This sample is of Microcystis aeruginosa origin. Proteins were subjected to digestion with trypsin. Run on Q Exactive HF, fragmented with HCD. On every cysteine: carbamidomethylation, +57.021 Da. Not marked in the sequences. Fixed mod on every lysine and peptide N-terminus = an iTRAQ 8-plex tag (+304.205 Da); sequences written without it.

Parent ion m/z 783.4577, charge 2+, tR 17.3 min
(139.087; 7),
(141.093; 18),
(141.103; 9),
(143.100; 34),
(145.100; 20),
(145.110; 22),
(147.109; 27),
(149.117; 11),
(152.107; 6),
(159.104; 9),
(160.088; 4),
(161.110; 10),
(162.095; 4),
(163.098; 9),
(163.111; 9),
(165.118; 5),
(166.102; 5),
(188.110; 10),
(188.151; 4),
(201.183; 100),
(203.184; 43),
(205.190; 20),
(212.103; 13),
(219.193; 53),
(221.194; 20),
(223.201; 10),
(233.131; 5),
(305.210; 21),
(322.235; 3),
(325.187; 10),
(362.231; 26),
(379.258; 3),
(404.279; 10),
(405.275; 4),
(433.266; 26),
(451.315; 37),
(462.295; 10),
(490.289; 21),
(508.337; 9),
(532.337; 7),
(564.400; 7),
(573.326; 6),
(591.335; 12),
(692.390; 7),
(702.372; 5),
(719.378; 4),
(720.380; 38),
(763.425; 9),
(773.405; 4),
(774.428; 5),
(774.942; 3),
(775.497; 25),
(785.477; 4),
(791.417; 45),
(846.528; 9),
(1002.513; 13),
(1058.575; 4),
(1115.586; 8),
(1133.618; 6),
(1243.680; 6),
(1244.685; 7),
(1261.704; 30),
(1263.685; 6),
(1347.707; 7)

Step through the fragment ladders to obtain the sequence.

The neutral mass calculated from the precursor m/z 783.4577 and charge 2+ is 1564.901 Da.

From the C-terminus, the y series, with water plus one proton (19.018) as its origin:
y1 451.315: +432.297 = K(+304.21)
y2 564.400: +113.085 = L/I
y4 775.497: +211.097 = a mass that would fit N + P
y5 846.528: +71.031 = A
Delta mass, final y ion to intact peptide (MH+): 719.38 = an unread stretch

b ions in order from the N-terminus, measured from a proton (1.007):
b1 362.231: +361.224 = G with the terminal +304.21
b2 490.289: +128.058 = Q
b3 591.335: +101.046 = T
b4 720.380: +129.045 = E
b5 791.417: +71.037 = A
b7 1002.513: +211.096 = a mass that would fit N + P
b8 1115.586: +113.073 = L/I
What remains between the final b ion and the whole peptide (MH+, less water)? 432.31 = K(+304.21)

Result: GQTEA[gap 211.096]LK, incomplete where a mass is shown. L stands for leucine or isoleucine, which have the same mass.

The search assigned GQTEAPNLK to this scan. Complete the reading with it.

- PN: calculated 211.096, observed 211.096
Whole peptide: calculated 1564.903 Da, measured 1564.901.

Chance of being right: 99%
Marked peaks:
451.315,y1 +K
564.400,y2 +L
775.497,y4 +PN
846.528,y5 +A
362.231,b1 +G
490.289,b2 +Q
591.335,b3 +T
720.380,b4 +E
791.417,b5 +A
1002.513,b7 +PN
1115.586,b8 +L
573.326,b3-18
702.372,b4-18
773.405,b5-18
462.295,a2
763.425,a5
774.942,prec-17(2+)
325.187,int(PNL)
305.210,cleaved tag